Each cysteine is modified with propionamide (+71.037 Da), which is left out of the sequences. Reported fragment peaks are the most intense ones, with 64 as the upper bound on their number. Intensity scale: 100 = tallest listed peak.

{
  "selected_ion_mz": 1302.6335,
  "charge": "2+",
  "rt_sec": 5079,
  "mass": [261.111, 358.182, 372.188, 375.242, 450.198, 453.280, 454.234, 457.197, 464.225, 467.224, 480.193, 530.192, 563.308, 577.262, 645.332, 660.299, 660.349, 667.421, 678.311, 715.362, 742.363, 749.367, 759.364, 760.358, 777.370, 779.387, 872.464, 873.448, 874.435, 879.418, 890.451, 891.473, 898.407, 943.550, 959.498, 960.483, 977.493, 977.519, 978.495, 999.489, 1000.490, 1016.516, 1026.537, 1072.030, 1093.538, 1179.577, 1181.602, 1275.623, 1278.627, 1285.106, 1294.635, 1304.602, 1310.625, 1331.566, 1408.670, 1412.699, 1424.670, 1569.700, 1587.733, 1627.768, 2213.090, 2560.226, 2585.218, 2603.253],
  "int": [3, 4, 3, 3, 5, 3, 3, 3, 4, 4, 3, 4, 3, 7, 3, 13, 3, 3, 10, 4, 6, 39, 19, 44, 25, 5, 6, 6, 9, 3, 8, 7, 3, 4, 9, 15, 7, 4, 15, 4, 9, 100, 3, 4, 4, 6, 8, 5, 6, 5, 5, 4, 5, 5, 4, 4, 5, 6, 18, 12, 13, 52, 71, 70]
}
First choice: DLYANTVLSGGSTM(ox)YPGIADRMQK (confidence 65%); else DLYANTVLSGGSTMYPGIADRM(ox)QK (confidence 25%)
The doubt is over which residue is modified.
Measured neutral mass: 2603.252 Da
Fragment matches, assuming the first: 1016.516 b(10)-H2O; 760.358 b(7)-NH3; 777.370 b(7); 759.364 b(7)-H2O; 960.483 b(9)-NH3; 2213.090 y(21); 660.299 b(6)-H2O; 1627.768 y(15); 678.311 b(6); 959.498 b(9)-H2O; 890.451 b(8); 577.262 b(5); 977.493 b(9); 1179.577 y(22)-H2O^2+; 872.464 b(8)-H2O; 873.448 b(8)-NH3; 450.198 int YANT; 1408.670 y(12)-H2O

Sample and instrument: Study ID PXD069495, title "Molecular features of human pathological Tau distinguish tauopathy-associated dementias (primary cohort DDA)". This sample is of Homo sapiens origin. The digesting enzyme was trypsin. Spectra from timsTOF Pro.